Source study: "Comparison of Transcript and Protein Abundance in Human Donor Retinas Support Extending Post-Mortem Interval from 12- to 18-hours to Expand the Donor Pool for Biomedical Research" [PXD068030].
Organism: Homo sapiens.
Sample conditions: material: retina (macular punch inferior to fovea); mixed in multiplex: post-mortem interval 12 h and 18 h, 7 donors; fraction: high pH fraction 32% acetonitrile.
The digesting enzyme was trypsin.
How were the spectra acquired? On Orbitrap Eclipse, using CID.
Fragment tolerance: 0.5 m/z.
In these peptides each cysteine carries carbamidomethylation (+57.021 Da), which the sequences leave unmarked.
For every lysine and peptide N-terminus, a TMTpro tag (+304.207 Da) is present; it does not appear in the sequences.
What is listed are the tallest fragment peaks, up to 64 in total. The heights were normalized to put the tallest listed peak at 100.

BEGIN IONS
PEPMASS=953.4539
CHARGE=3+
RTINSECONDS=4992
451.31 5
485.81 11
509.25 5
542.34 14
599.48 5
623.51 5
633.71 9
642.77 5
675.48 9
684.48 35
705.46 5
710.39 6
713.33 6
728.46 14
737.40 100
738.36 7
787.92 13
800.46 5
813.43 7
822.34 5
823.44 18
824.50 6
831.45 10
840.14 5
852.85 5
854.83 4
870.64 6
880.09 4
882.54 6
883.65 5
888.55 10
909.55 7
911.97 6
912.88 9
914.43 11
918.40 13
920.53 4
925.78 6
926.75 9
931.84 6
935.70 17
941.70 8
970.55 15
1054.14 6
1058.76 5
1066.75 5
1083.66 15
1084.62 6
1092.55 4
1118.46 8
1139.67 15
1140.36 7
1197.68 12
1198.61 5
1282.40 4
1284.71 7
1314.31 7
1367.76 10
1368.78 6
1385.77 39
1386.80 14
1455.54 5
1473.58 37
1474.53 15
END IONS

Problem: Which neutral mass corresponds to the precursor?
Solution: Result 2857.340 Da; calc: (m/z − 1.00728) × 3.

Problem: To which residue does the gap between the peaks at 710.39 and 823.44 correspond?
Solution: The peaks are 113.05 apart, matching leucine or isoleucine (L/I) with residue mass 113.08.

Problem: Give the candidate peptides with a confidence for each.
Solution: YIELFLNSTPGGGSGM[+15.9949]GGSGM[+15.9949]GGYGR, very high

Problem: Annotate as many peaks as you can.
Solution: b5²⁺ 485.81, y5 509.25, b6²⁺ 542.34, b3 710.39, y7 713.33, y17-H2O²⁺ 728.46, y17²⁺ 737.40, y18²⁺ 787.92, y8 800.46, y19-H2O²⁺ 822.34, b4 823.44, b4 13C 824.50, y19²⁺ 831.45, y20²⁺ 888.55, y10 914.43, b5 970.55, b6 1083.66, b6 13C 1084.62, y12 1118.46, y24²⁺ 1139.67, b7 1197.68, b7 13C 1198.61, b8 1284.71, b24²⁺ 1314.31, b9-H2O 1367.76, b9 1385.77, b9 13C 1386.80, y17-H2O 1455.54, y17 1473.58, y17 13C 1474.53

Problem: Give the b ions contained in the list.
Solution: b3, b4, b5, b6, b7, b8, b9 and b24.

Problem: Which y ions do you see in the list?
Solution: y5, y7, y8, y10, y12, y17, y18, y19, y20 and y24.